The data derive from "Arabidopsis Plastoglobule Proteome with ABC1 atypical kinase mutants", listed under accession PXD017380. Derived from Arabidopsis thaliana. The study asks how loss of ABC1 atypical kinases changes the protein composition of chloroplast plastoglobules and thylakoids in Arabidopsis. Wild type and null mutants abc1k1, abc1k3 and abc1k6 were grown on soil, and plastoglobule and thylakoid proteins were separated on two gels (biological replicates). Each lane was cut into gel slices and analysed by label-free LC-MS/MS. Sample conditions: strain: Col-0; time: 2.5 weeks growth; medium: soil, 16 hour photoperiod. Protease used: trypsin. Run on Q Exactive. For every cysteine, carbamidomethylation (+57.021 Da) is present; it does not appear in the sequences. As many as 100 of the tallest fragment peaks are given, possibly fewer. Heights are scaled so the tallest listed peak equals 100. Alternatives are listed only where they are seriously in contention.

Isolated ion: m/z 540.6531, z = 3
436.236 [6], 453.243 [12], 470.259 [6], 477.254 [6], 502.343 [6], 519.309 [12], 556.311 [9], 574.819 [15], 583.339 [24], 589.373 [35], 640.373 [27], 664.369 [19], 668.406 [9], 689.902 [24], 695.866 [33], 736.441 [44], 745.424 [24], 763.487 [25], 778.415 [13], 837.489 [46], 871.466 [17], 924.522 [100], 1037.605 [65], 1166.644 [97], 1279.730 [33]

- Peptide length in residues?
  Number of residues: 14.

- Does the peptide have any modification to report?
  The answer is no.

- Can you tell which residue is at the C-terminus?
  The residue is lysine (K).

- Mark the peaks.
  502.34	y(4)
589.37	y(5) +S
736.44	y(6) +F
837.49	y(7) +T
924.52	y(8) +S
1037.61	y(9) +L
519.31	y(9)^2
1166.64	y(10) +E
1279.73	y(11) +I
640.37	y(11)^2
689.90	y(12)^2 +V
583.34	b(5)
574.82	y(10)-18^2
745.42	y(13)-17^2

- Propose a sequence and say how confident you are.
  IQVIELSTFSNKLK, 0.99

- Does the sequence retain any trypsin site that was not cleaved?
  Yes, 1: after K12.

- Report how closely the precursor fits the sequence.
  m/z (calc) = 540.6504; error = +5.0 ppm.